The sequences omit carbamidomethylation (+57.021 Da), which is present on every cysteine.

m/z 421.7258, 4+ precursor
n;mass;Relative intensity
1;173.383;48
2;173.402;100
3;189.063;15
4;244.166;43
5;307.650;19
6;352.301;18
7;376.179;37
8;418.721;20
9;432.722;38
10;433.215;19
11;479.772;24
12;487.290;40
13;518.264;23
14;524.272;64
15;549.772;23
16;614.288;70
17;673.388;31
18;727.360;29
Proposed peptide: LDRNDLHFSVDKPK, 99%
Elemental formula: C74H118N22O23
Calculated mass: 1682.8740 Da
Precursor error: +0.0 ppm
Cleavages seen: 7 of 13
From protein: Electron transfer flavoprotein small subunit (acrB, A0A0D8FYD4)
Precursor neutral mass: 1682.874 Da
Ions assigned: 244.17: y2, 487.29: y4, 673.39: y6, 524.27: y13(3+), 614.29: b5, 307.65: b5(2+), 432.72: b7(2+), 549.77: b9(2+)

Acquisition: The biological source of the sample is Ferrimicrobium acidiphilum DSM 19497. Recorded for this sample: run type: fraction series; strain: DSM 19497; material: cells; fraction: basic reverse phase fraction 08. Proteins were digested with trypsin. The spectra come from Orbitrap Fusion, and fragmentation was by HCD.